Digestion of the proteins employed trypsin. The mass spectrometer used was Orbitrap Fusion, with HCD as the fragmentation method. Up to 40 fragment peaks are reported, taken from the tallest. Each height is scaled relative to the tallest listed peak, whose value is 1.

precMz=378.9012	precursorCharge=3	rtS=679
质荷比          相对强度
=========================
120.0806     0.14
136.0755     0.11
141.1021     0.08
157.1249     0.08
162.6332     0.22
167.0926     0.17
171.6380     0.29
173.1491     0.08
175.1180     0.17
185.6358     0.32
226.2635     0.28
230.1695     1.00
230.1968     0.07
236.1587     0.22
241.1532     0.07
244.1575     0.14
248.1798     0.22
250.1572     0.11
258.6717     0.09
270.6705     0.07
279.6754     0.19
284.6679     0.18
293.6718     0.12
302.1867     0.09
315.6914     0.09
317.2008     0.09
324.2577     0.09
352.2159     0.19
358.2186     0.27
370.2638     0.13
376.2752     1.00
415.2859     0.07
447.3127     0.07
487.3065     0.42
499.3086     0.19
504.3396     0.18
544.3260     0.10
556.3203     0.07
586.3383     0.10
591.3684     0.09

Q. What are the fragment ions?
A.
mz,ion
376.2752,y1
504.3396,y3
591.3684,y4
487.3065,b3
544.3260,b4
415.2859,y2-H2O
244.1575,y3-NH3++
315.6914,y5-H2O++
230.1695,tag ion

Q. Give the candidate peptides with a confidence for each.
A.
1. (+229.16)-GISGSAGK(+229.16) (0.95)

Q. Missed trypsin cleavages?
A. Missed sites: 0.